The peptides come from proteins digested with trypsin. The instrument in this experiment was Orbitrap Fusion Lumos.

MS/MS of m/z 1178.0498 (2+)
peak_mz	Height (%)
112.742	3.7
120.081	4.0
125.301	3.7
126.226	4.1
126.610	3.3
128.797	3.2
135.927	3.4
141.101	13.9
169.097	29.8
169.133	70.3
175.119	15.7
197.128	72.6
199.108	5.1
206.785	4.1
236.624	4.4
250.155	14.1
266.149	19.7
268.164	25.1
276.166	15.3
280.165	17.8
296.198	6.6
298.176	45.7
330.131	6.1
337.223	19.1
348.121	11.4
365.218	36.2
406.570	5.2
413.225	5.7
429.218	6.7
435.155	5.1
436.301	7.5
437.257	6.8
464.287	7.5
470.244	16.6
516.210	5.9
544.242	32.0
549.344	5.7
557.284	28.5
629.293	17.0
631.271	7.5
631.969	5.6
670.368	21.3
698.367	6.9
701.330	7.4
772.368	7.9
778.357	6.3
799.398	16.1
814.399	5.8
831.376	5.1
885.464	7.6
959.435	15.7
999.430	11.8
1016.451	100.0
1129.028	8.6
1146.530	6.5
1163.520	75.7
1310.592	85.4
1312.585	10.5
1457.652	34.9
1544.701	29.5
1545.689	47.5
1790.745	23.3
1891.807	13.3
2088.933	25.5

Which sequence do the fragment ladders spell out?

Precursor: m/z 1178.0498; charge: 2+; neutral mass: 2354.085 Da.

We read the y series from the C-terminus, starting from water plus a proton (19.018):
y1 175.119: +156.101 = R
y2 276.166: +101.047 = T
y3 413.225: +137.059 = H
y4 470.244: +57.019 = G
y5 557.284: +87.040 = S
y6 670.368: +113.084 = L/I
y7 799.398: +129.030 = E
y8 959.435: +160.037 = C(+57.02)
y9 1016.451: +57.016 = G
y10 1163.520: +147.069 = F
y11 1310.592: +147.072 = F
y12 1457.652: +147.060 = F
y13 1544.701: +87.049 = S
y(n) 1891.807: +347.106 = an unassigned stretch
Taking the last y ion from MH+ leaves 463.29 = an unassigned stretch

For the b series, read from the N-terminus and start from a proton (1.007):
b2 197.128: +196.121 = a gap consistent with P + V
b3 268.164: +71.036 = A
b4 365.218: +97.054 = P
b5 464.287: +99.069 = V

These singly charged ions give only part of the sequence: (196.121 Da)APV(347.106 Da)SFFFGC[+57.0215]ELSGHTR. L stands for leucine or isoleucine, which have the same mass.

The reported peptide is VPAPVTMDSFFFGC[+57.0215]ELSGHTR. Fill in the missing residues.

196.121: VP, 196.121 by calculation
347.106: TMD, 347.115 by calculation
Its calculated mass is 2354.082 Da, and the precursor gives 2354.085.

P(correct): 99%
Peak annotations: 175.119 -> y1, 276.166 -> y2, 413.225 -> y3, 470.244 -> y4, 557.284 -> y5, 670.368 -> y6, 799.398 -> y7, 959.435 -> y8, 1016.451 -> y9, 1163.520 -> y10, 1310.592 -> y11, 1457.652 -> y12, 1544.701 -> y13, 1790.745 -> y15, 1891.807 -> y16, 197.128 -> b2, 268.164 -> b3, 365.218 -> b4, 464.287 -> b5, 999.430 -> y9-NH3, 250.155 -> b3-H2O, 169.133 -> a2, 337.223 -> a4, 141.101 -> internal PA-CO, 169.097 -> internal PA, 266.149 -> internal PAP, 280.165 -> internal PVT-H2O, 298.176 -> internal PVT, 348.121 -> internal TMD, 429.218 -> internal PVTM, 435.155 -> internal TMDS, 544.242 -> internal PVTMD, 631.271 -> internal PVTMDS, 120.081 -> imm F